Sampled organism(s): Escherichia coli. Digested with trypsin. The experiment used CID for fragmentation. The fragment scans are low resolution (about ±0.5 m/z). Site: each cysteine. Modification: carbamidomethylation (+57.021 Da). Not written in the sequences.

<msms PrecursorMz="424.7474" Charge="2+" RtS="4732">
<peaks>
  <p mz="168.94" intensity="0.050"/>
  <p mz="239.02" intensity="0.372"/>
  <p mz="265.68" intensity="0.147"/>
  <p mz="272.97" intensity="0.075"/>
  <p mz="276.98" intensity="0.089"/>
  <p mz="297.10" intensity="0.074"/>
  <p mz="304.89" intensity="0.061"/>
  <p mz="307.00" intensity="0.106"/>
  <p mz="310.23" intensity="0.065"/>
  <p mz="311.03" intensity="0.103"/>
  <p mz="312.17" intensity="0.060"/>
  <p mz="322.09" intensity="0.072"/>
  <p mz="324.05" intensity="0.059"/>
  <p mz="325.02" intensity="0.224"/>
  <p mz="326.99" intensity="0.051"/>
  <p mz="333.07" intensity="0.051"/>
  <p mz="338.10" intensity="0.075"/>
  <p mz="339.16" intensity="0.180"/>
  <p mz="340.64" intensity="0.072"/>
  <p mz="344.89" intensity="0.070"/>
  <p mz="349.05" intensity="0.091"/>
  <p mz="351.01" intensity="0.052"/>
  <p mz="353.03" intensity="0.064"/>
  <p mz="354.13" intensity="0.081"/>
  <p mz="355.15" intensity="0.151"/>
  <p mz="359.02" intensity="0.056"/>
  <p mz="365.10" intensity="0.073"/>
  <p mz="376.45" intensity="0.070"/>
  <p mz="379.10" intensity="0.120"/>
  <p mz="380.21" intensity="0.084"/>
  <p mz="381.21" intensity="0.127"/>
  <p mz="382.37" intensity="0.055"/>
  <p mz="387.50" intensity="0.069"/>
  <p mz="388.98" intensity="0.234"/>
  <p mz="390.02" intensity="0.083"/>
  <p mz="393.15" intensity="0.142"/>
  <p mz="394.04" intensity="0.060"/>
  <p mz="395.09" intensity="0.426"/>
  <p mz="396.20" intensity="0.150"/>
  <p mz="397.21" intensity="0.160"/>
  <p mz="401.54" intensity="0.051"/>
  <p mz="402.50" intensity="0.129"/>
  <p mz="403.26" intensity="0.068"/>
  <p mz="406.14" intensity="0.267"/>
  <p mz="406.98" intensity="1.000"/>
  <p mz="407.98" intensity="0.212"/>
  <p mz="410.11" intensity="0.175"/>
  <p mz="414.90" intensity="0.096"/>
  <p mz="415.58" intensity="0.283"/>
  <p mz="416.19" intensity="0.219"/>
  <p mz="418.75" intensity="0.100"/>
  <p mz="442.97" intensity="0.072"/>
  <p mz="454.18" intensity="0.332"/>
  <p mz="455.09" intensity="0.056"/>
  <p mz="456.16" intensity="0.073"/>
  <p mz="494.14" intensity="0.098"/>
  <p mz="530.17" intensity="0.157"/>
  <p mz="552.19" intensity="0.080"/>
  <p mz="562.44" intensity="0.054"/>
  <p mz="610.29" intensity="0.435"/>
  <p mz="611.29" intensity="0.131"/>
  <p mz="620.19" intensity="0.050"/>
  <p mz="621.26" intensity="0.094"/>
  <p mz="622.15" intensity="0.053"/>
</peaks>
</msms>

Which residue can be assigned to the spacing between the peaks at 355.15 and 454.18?
That is a gap of 99.03, so it matches valine (V) (residue mass 99.07).

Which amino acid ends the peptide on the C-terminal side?
That is tyrosine (Y).

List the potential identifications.
LQLVGVGY
Confidence: fairly high, 90%

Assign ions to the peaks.
y2+ = 239.02, b3+ = 355.15, y4+ = 395.09, y4+ isotope = 396.20, prec-H2O++ = 415.58, b4+ = 454.18, b4+ isotope = 455.09, y5+ = 494.14, b6+ = 610.29, b6+ isotope = 611.29

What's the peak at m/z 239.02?
The peak at m/z 239.02 comes from y2+, that is, the last 2 residues (GY), charge 1+.

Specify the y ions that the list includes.
y2, y4 and y5.